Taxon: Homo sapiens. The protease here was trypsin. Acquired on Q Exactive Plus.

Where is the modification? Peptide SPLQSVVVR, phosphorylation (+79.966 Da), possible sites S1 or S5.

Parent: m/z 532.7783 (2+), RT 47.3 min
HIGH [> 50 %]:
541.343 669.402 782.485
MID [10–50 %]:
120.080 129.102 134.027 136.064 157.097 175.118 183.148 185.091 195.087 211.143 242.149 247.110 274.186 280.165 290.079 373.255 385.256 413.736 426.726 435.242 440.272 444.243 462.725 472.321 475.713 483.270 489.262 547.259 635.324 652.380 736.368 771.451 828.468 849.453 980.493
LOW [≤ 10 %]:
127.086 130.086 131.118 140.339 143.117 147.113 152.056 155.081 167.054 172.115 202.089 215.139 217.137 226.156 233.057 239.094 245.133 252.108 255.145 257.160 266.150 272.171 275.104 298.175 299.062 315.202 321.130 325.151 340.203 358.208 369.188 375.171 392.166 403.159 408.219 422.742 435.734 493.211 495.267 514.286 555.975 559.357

S5, not S1, is consistent with b2 at 185.091, b3 at 298.175 and y8^2 at 489.262. The peptide is SPLQS(ph)VVVR, with the modification on S5.

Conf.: secure, 99%
Identified fragments: 157.097: a2; 175.118: y1; 183.148: int(PL-CO); 185.091: b2; 211.143: int(PL); 242.149: int(LQ); 257.160: y2-NH3; 274.186: y2; 280.165: b3-H2O; 298.175: b3; 373.255: y3; 408.219: b4-H2O; 440.272: y8-H3PO4^2; 472.321: y4; 489.262: y8^2; 541.343: y5-H3PO4; 669.402: y6-H3PO4; 782.485: y7-H3PO4